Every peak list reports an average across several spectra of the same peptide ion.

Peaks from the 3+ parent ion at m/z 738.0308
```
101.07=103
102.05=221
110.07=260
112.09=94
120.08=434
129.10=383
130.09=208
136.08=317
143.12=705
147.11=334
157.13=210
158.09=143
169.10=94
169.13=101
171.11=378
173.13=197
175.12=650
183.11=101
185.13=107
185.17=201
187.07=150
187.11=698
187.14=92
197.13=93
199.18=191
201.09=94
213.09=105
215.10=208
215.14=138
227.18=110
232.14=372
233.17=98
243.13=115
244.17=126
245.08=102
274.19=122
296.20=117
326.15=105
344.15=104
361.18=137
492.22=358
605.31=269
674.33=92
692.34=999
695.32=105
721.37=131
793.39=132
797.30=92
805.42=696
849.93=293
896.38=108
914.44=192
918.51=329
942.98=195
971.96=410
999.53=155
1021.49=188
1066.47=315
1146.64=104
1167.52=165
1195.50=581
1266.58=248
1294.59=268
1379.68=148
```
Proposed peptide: GLVDEINTSDEVILSLMEGR, carrying a sodium ion in place of a proton (+21.982 Da) at an undetermined site, secure
Species: Escherichia coli
Fragment annotation:
mz,ion
692.34,y6
143.12,a2
187.11,int. VD-28
805.42,y7
175.12,y1
1195.50,b11
971.96,y17(2+)
171.11,b2
232.14,y2
492.22,y4
918.51,y8
1066.47,b10
849.93,y15(2+)
605.31,y5
1294.59,b12
1266.58,a12
102.05,E immonium
215.10,int. VD
914.44,y16(2+)
199.18,int. IL-28
1021.49,y18(2+)
1167.52,a11
187.07,int. EG
158.09,y1-17
215.14,int. EI-28
361.18,y3
793.39,y14(2+)
243.13,int. EI
227.18,int. IL
344.15,y3-17
245.08,int. DE
112.09,R-17 immonium
674.33,y6-18

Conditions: The sample was obtained from Escherichia coli. The method of fragmentation was HCD.